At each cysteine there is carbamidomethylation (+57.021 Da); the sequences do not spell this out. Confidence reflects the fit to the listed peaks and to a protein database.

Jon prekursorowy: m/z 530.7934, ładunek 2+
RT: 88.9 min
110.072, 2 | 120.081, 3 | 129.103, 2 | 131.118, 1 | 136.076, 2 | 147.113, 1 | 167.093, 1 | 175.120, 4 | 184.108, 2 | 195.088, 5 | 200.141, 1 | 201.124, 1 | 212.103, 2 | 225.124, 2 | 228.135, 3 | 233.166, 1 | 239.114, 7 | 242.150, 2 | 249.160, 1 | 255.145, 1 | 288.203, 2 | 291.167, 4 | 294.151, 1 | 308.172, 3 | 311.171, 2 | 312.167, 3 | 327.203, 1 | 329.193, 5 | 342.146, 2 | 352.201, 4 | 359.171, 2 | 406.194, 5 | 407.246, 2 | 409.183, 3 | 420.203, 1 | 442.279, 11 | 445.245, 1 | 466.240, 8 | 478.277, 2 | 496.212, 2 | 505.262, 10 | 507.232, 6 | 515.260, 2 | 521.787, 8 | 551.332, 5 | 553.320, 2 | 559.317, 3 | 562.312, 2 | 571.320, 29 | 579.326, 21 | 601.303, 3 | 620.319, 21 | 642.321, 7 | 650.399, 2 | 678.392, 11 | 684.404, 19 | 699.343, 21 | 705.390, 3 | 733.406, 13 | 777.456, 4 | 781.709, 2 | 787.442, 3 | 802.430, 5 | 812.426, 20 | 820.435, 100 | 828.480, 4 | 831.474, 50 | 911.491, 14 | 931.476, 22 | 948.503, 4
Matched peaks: imm. F (120.081) | y1 (175.120) | b2-H2O (212.103) | y2-NH3 (255.145) | y3-NH3 (312.167) | y3 (329.193) | b3-H2O (359.171) | y4 (442.279) | prec-H2O++ (521.787) | y5 (571.320) | b5-H2O (601.303) | y6 (684.404) | y7 (831.474)
Potential peptides:
- QTFIEIGPR: 99%
Elemental formula: C48H77N13O14
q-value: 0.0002
From protein: Brix domain-containing protein (BN1205_052570, B9QHC0)
Species: Toxoplasma gondii
Neutral mass: 1059.572 Da
Order not shown by the fragments: Q1-T2, G7-P8

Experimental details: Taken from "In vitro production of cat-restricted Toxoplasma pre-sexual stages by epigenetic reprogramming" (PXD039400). The study's record names Homo sapiens and Toxoplasma gondii RH. Conditions of this sample: strain: RH AP2XII-1 mAID / AP2XI-2 mAID; material: infected human foreskin fibroblast cells; genotype: AP2XII-1 and AP2XI-2 conditional double knockdown (auxin-inducible degron); treatment: indole-3-acetic acid (AP2 depletion); time: 48 h; medium: DMEM with 10% fetal bovine serum. Protein cleavage by trypsin. Tandem mass spectra were obtained on Q Exactive HF.